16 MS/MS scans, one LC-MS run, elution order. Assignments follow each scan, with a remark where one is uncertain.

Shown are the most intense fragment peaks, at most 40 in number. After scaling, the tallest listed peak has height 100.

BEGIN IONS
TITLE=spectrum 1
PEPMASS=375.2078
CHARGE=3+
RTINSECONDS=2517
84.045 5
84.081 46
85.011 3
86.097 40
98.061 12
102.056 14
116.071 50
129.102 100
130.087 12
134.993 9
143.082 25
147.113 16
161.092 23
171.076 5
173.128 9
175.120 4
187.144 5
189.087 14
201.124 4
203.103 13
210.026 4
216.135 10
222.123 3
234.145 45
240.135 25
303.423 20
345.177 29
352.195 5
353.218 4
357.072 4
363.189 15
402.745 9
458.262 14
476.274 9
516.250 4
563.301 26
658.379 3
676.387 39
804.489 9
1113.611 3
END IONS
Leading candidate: STEKLSLESK selected as M+2 - high, 99%
Cleavages seen: 8 of 9
Taxon: Drosophila virilis
Residues whose order the peaks leave open: S1-T2
Marked peaks: 84.045 imm(E-H2O), 84.081 imm(K-NH3), 86.097 imm(L/I), 102.056 imm(E), 129.102 y1-H2O, 130.087 y1-NH3, 147.113 y1, 161.092 a2, 171.076 b2-H2O, 173.128 internal-LS-CO, 189.087 b2, 201.124 internal-LS, 216.135 y2-H2O, 234.145 y2, 345.177 y3-H2O, 363.189 y3, 402.745 y7^2, 458.262 y4-H2O, 476.274 y4, 563.301 y5, 658.379 y6-H2O, 676.387 y6, 804.489 y7

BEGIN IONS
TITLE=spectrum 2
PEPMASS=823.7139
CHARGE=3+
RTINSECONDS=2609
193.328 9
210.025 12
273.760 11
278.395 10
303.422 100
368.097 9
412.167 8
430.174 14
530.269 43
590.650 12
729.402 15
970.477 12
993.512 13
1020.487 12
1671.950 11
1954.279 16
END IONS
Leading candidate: EYHPHSSSSSYAAAYTAKPSNGR selected as M+1 - low, 60%
Marked peaks: 412.167 b3-H2O, 430.174 b3, 530.269 y5, 729.402 y7, 993.512 y9

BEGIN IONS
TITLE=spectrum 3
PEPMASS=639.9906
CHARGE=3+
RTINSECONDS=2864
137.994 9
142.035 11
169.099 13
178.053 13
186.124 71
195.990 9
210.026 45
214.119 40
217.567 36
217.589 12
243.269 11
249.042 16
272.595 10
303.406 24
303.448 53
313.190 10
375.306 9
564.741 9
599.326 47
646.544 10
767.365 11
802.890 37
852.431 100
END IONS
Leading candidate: NVVAATRNC(cam)NAFPQGAAR selected as M+1 - low, 60%
Marked peaks: 186.124 a2, 214.119 b2, 313.190 b3, 599.326 y6, 767.365 y14^2, 802.890 y15^2, 852.431 y16^2

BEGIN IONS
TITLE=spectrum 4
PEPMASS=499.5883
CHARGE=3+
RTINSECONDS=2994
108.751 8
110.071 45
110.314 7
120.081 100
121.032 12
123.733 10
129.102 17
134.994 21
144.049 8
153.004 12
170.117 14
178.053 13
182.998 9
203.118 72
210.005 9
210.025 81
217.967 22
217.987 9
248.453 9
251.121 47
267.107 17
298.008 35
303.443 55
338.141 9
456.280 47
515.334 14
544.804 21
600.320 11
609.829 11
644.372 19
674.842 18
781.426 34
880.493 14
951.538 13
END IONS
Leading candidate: FMEHAVHENILR selected as M+1 - high, 99%
Cleavages seen: 7 of 11
Taxon: Drosophila virilis
Residues whose order the peaks leave open: M2-E3, N9-R12
Marked peaks: 110.071 imm(H), 120.081 imm(F), 251.121 a2, 515.334 y4, 544.804 y9^2, 600.320 y10-H2O^2, 644.372 y5, 674.842 y11^2, 781.426 y6, 880.493 y7, 951.538 y8

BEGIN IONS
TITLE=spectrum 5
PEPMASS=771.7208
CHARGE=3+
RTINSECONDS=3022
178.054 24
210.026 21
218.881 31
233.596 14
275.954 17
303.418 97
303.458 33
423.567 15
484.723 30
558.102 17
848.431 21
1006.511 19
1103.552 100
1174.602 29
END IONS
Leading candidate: SSNVKEHGEVAAPSANLNNAFR selected as M+1 - low, 60%
Marked peaks: 484.723 b9^2, 848.431 y7, 1006.511 y9, 1103.552 y10, 1174.602 y11

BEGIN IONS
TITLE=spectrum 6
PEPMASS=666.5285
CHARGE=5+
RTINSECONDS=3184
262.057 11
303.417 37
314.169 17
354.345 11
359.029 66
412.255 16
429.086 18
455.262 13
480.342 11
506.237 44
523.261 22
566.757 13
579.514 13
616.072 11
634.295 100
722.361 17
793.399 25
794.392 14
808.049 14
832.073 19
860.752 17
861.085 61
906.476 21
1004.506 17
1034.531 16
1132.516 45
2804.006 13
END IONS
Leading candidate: YRADQISANYHHQMAAAVHQQLAQQQYR selected as M+2 - fairly high, 90%
Cleavages seen: 9 of 27
Taxon: Drosophila virilis
Residues whose order the peaks leave open: Y1-D4, S7-A8, N9-H11, H12-Q20, Q24-R28
Marked peaks: 506.237 b4, 634.295 b5, 722.361 y5, 793.399 y6, 808.049 y20^3, 860.752 y22^3, 861.085 y22^3 M+1, 906.476 y7, 1004.506 y17^2, 1034.531 y8

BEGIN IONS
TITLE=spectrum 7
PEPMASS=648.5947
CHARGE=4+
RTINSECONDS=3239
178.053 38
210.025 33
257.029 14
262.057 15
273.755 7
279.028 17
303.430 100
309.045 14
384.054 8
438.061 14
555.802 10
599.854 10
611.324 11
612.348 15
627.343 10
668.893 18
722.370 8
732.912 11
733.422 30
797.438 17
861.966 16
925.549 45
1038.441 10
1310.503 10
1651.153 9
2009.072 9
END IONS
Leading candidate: RIIEDARQQLLQEEQQAQQHK selected as M+2 - fairly high, 90%
Cleavages seen: 8 of 20
Taxon: Drosophila virilis
Residues whose order the peaks leave open: R1-D5, A6-Q9, A17-K21
Marked peaks: 555.802 b9^2, 611.324 y5, 612.348 b10^2, 627.343 b5, 668.893 b11^2, 722.370 y6-NH3, 732.912 b12^2, 797.438 b13^2, 861.966 b14^2

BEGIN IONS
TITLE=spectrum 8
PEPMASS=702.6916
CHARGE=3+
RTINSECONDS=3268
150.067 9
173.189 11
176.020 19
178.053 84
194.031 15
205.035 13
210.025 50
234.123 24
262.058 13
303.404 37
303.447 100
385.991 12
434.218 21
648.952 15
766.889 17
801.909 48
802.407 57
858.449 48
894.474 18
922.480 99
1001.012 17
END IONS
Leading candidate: NFGAIAASLDRKSPQDC(cam)VR selected as M+1 - low, 60%
Marked peaks: 234.123 a2, 434.218 y3, 801.909 y14^2, 802.407 y14^2 M+1, 858.449 y15^2, 922.480 y17^2

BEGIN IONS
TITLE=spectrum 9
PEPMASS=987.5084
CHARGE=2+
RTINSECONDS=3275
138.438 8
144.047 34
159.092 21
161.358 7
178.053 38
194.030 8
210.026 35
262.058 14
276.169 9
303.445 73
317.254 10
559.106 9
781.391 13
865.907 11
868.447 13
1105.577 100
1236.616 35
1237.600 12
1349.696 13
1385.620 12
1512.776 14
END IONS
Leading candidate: FKGQYLMPNIGYGSNKR selected as M+1 - fairly high, 90%
Cleavages seen: 6 of 16
Residues whose order the peaks leave open: F1-K2, G3-Q4, P8-I10, G11-R17
Marked peaks: 276.169 b2, 781.391 y7, 868.447 b7, 1105.577 y10, 1236.616 y11, 1349.696 y12, 1512.776 y13

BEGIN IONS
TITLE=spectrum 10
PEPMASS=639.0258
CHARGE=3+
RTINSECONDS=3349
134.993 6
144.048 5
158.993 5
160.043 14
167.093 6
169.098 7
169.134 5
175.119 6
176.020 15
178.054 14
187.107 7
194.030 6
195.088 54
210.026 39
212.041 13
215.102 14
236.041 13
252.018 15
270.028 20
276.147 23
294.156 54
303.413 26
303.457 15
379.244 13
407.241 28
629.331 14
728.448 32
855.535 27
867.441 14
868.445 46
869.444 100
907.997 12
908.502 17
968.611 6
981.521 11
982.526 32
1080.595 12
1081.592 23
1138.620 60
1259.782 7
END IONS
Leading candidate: VDEDPVYKLPLKEQLK selected as M+1 - fairly high, 90%
Cleavages seen: 5 of 15
Taxon: Drosophila virilis
Residues whose order the peaks leave open: E3-D4, P5-K8, P10-K16
Marked peaks: 187.107 a2, 215.102 b2, 728.448 y12^2, 855.535 y7, 907.997 y15^2, 908.502 y15^2 M+1, 968.611 y8

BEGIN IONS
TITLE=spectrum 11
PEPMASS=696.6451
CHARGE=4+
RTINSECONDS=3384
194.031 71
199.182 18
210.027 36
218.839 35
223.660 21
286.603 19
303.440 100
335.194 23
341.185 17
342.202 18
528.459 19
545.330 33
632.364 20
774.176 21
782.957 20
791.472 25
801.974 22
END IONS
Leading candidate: IIDIKTQTTVKPAATVIDNQSPITSK selected as M+1 - low, 60%
Marked peaks: 199.182 a2, 335.194 y3, 341.185 internal-PAAT, 342.202 b3, 545.330 y5, 632.364 y6, 782.957 b15-NH3^2, 791.472 b15^2

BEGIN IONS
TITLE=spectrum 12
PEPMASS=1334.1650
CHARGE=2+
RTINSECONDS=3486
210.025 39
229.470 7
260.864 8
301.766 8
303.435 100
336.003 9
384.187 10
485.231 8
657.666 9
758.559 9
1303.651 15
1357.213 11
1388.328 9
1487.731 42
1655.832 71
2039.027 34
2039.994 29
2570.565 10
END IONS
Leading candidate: VANLETPANTPAPSPVGSTEDLSSGVR selected as M+1 - very low, 25% / VANLETPAN(deam)TPAPSPVGSTEDLSSGVR - very low, 20% / VAN(deam)LETPANTPAPSPVGSTEDLSSGVR - very low, 10%
Either deamidation, or the instrument picked a heavier isotope.
Marked peaks, taking the likeliest candidate: 384.187 internal-TPAN, 1303.651 y13, 1487.731 y15, 1655.832 y17, 2039.027 y21

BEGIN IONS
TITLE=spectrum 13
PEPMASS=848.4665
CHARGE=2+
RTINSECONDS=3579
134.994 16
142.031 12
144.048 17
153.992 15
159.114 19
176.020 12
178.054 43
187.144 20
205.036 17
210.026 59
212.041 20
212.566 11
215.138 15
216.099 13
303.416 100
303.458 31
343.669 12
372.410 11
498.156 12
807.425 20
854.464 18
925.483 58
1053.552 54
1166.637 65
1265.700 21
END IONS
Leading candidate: TLSQVLQATQELHAR selected as M+1 - fairly high, 90%
Cleavages seen: 6 of 14
Taxon: Drosophila virilis
Residues whose order the peaks leave open: T1-L2, S3-Q4, T9-R15
Marked peaks: 187.144 a2, 215.138 b2, 854.464 y7, 925.483 y8, 1053.552 y9, 1166.637 y10, 1265.700 y11

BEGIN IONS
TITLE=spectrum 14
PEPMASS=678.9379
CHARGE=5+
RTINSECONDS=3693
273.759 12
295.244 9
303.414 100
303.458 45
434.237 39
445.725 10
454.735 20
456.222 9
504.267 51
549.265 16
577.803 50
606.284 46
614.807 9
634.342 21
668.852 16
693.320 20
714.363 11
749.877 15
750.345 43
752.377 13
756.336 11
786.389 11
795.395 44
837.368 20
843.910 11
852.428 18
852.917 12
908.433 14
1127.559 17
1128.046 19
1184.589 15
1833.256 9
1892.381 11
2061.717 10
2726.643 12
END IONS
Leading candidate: VLRGHESEVFIC(cam)AWNPSRDLLASGSGDSTAR selected as M+3 - medium, 65% / VLRGHESEVFIC(cam)AWN(deam)PSRDLLASGSGDSTAR selected as M+2 - very low, 30%
Either deamidation, or the instrument picked a heavier isotope.
Taxon: Drosophila virilis
Marked peaks, taking the likeliest candidate: 434.237 y4, 445.725 b8-H2O^2, 454.735 b8^2, 456.222 internal-PSRD, 504.267 b9^2, 549.265 y5, 577.803 b10^2, 606.284 y6, 634.342 b11^2, 693.320 y7, 714.363 b12^2, 749.877 b13^2, 750.345 y8, 786.389 y16-H2O^2, 795.395 y16^2, 837.368 y9, 843.910 y17-NH3^2, 852.428 y17^2, 1127.559 b19^2

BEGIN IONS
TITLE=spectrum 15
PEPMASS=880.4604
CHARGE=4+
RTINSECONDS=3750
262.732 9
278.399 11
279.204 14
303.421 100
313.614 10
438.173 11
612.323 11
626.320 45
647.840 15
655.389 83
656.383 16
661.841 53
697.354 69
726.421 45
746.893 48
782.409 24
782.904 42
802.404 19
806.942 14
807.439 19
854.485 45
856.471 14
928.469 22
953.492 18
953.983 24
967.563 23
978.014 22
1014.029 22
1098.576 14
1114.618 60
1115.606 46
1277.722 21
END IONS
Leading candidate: KYAHELIMQHAAVAVGADPTHYFLQAPGAVVGR selected as M+1 - fairly high, 90%
Cleavages seen: 13 of 32
Taxon: Drosophila virilis
Residues whose order the peaks leave open: K1-H10, G16-D18, P19-H21, P27-R33
Marked peaks: 626.320 b10^2, 655.389 y7, 661.841 b11^2, 697.354 b12^2, 726.421 y8, 746.893 b13^2, 782.409 b14^2, 782.904 b14^2 M+1, 806.942 y15^2, 807.439 y15^2 M+1, 854.485 y9, 928.469 y18^2, 953.492 b18^2, 967.563 y10, 978.014 y19^2, 1098.576 y22^2, 1114.618 y11, 1277.722 y12

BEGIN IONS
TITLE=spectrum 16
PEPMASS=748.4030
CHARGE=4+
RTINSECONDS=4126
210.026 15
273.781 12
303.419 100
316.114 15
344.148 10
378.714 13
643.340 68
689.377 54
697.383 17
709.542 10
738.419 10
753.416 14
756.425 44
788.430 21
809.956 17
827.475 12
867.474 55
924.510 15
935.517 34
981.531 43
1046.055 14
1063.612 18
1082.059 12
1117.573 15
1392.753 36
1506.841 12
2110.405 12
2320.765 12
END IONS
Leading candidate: TGKVEQIAAEDIDLINSQKFVGTWGLR selected as M+2 - high, 99%
Cleavages seen: 13 of 26
Taxon: Drosophila virilis
Residues whose order the peaks leave open: T1-Q6, D11-I12, N16-Q18, G22-R27
Marked peaks: 316.114 internal-AED, 344.148 internal-DID, 378.714 b7^2, 643.340 b6, 689.377 y6, 738.419 b7-H2O, 753.416 y13^2, 756.425 b7, 788.430 y7, 809.956 y14^2, 827.475 b8, 867.474 y15^2, 935.517 y8, 981.531 y17^2, 1046.055 y18^2, 1063.612 y9, 1392.753 y12

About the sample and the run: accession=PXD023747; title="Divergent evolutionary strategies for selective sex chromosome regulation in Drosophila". The material is from Drosophila virilis. The study asks how the dosage compensation complex selects X-chromosome binding sites in Drosophila virilis compared with D. melanogaster. FLAG-tagged virilis MSL2 was affinity-purified and its interacting proteins identified by label-free mass spectrometry against FLAG-only control pull-downs, with 4 biological replicates each. FLAG pull-down; on-bead trypsin digestion, reduction, alkylation, desalting; Ultimate 3000 nanoLC, 15 cm ReproSil C18-AQ column, 50-min acetonitrile gradient; Q Exactive HF, data-dependent top-10 acquisition, label-free. Recorded for this sample: treatment: FLAG-only control pull-down; extract: anti-FLAG affinity purification, on-bead tryptic digest. Enzyme used for proteolysis: trypsin. Measured on Q Exactive HF (HCD).